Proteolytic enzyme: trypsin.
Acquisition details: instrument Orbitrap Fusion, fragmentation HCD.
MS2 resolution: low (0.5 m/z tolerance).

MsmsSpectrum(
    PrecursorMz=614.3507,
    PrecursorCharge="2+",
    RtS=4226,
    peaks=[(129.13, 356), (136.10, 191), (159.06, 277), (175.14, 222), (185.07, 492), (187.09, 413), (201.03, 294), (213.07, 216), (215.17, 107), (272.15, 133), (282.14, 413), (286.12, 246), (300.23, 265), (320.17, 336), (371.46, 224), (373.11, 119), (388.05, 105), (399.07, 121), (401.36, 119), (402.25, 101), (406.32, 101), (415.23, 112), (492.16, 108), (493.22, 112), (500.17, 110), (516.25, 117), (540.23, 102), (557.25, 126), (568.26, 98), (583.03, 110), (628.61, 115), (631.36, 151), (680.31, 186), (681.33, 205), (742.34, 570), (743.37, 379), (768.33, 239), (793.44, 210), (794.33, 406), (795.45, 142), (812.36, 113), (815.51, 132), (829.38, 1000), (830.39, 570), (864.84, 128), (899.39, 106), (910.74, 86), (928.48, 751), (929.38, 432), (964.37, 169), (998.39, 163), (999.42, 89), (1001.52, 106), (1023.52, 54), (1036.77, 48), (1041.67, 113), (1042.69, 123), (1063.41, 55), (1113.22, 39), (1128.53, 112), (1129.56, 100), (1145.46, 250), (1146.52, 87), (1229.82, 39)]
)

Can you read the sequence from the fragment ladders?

Neutral mass 1226.687 Da (precursor m/z 614.3507, 2+).

The y ions, taken from the C-terminus, build up from water plus a proton (19.018):
y1 175.14: +156.12 = R
y3 401.36: +226.22 = a gap that could be E + P, or L/I + L/I
y4 516.25: +114.89 = D
y6 742.34: +226.09 = a gap that could be E + P, or L/I + L/I
y7 829.38: +87.04 = S
y8 928.48: +99.10 = V
y9 1041.67: +113.19 = L/I
y10 1128.53: +86.86 = S
Gap from the last y ion to MH+: 99.16 = V

Starting from a proton (1.007), the b series reads from the N-terminus:
b 187.09: +186.08 = a gap that could be W, or A + D, or E + G, or S + V
b 300.23: +113.14 = L/I

These steps get as far as VSLVS{226.09}D{226.22}R, leaving the gaps open. I and L are not distinguished.

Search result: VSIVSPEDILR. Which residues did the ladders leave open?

Gap 226.09 -> PE (226.095)
Gap 226.22 -> IL (226.168)
The whole peptide comes to 1226.687 Da, against 1226.687 measured.

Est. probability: 99%
Assignments: a2 at 159.06, y1 at 175.14, b2 at 187.09, a3 at 272.15, b3-H2O at 282.14, b3 at 300.23, y3 at 401.36, y7++ at 415.23, y4 at 516.25, y6 at 742.34, y7-NH3 at 812.36, y7 at 829.38, y7 isotope at 830.39, y8 at 928.48, y8 isotope at 929.38, y9-H2O at 1023.52, y9 at 1041.67, y10 at 1128.53, y10 isotope at 1129.56